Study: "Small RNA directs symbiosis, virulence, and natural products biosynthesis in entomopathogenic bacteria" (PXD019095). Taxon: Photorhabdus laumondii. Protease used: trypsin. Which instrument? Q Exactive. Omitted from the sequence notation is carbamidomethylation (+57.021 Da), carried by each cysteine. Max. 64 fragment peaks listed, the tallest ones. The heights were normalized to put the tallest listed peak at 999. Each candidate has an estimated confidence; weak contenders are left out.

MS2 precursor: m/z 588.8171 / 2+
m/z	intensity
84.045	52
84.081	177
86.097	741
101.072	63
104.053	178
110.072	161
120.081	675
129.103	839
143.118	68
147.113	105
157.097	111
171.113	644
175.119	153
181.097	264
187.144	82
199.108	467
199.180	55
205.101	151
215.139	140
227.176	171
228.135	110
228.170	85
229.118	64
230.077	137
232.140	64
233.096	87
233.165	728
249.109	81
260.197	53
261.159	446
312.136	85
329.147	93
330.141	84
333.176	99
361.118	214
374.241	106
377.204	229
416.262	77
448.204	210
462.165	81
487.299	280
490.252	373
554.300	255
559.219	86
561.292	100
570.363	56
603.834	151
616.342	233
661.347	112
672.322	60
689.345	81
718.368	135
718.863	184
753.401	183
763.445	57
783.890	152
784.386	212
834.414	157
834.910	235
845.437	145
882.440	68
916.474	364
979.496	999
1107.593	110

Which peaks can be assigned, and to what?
{"147.113": "y1 +K", "333.176": "y3 +GE", "448.204": "y4 +N[+0.9840]", "561.292": "y5 +L", "689.345": "y6 +Q", "845.437": "y8 +GV", "916.474": "y9 +A", "261.159": "b2 +FL", "616.342": "b6", "129.103": "y1-H2O", "672.322": "y6-NH3", "233.165": "a2", "228.135": "internal AGV", "84.045": "immonium E-H2O", "84.081": "immonium K-NH3", "86.097": "immonium L/I", "101.072": "immonium Q", "120.081": "immonium F"}

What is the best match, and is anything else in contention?
FLAGVQLN[+0.9840]GEK, probability 0.99

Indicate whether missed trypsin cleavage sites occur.
No, none.